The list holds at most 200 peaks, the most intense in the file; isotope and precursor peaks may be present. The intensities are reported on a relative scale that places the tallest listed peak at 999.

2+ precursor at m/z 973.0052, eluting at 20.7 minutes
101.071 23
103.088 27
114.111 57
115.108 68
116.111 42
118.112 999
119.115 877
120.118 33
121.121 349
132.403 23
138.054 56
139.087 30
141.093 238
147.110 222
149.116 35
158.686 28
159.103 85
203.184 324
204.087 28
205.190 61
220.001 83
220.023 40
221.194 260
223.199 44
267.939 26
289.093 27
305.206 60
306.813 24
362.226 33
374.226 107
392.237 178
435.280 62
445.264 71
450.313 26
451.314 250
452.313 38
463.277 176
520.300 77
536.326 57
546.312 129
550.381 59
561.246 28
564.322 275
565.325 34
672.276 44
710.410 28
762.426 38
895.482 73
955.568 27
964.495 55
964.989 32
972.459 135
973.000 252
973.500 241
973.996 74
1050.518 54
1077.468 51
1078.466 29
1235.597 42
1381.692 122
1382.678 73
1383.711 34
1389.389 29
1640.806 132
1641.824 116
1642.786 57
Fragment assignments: 101.071 -> imm(Q), 114.111 -> reporter ion, 115.108 -> reporter ion, 116.111 -> reporter ion, 118.112 -> reporter ion, 119.115 -> reporter ion, 120.118 -> reporter ion, 121.121 -> reporter ion, 289.093 -> internal-C(+57.02)Q, 392.237 -> b_1, 435.280 -> a_2, 445.264 -> b_2-H2O, 451.314 -> y_1, 452.313 -> y_1 M+1, 463.277 -> b_2, 536.326 -> a_3, 546.312 -> b_3-H2O, 550.381 -> y_2, 564.322 -> b_3, 565.325 -> b_3 M+1, 710.410 -> y_3, 762.426 -> b_5, 895.482 -> y_5, 964.495 -> precursor-NH3++, 964.989 -> precursor-NH3++ M+1, 973.000 -> precursor++, 973.500 -> precursor++ M+1, 973.996 -> precursor++ M+2, 1050.518 -> b_7, 1235.597 -> b_9, 1381.692 -> y_9
Interpretation: (+304.21)-SATPTC(+57.02)QGQC(+57.02)VK(+304.21), 0.99
Intensity explained: 64%
Bonds covered: 8 of 11
Taxon: Penaeus vannamei
Neutral mass: 1943.996 Da
Cleavage: one end was not made by the enzyme
Residues whose order the peaks leave open: P4-T5, C6-Q7, G8-Q9

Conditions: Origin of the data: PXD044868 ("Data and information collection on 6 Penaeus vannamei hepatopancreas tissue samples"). The origin of the sample is Penaeus vannamei. Sample details: material: hepatopancreas; treatment: white spot syndrome virus infection; time: 12 h post infection. Digested with trypsin. The mass spectrometer was Q Exactive HF.